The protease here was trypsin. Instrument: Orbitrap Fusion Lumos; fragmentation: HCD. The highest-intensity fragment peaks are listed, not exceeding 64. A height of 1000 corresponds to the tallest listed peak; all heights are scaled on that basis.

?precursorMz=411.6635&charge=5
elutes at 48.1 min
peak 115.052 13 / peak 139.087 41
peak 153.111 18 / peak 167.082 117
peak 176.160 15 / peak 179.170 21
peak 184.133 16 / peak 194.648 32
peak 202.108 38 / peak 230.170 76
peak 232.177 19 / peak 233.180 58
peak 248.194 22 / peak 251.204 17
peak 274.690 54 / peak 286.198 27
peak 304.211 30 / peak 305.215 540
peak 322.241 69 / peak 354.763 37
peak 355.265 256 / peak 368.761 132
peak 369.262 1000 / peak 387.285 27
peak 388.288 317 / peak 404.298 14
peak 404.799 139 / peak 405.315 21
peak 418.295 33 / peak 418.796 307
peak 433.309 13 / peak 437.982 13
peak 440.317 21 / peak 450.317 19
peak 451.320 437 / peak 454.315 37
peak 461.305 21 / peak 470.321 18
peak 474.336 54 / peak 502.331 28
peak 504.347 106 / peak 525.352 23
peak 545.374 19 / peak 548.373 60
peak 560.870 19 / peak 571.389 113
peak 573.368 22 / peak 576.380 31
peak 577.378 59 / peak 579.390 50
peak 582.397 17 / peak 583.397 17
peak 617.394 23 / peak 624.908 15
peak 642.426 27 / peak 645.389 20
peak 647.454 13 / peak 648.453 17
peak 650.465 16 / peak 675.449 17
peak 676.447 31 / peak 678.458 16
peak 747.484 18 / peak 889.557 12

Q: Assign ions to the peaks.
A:
ion	m/z
y1	451.320
y2	548.373
y2^2	274.690
b1^2	369.262
b2^2	418.796
b3^2	454.315
y1-18	433.309
y3-98	617.394
y4-98^2	525.352
y5-98^2	560.870
tag ion	305.215

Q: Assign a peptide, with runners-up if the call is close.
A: [TMTpro]-K[TMTpro]VAK[TMTpro]S[Phospho]PK[TMTpro] (confidence 0.99)

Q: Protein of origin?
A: Histone H1.5 (H1-5, P16401), residues 169 to 175 (not unique: other genes encoding it, 1).

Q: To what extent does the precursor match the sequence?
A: The calculated m/z comes out at 411.6634, for an error of +0.2 ppm.

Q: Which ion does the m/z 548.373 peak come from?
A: m/z 548.373 represents y2, namely the last 2 residues (PK), charge 1+.

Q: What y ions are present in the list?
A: y1 and y2.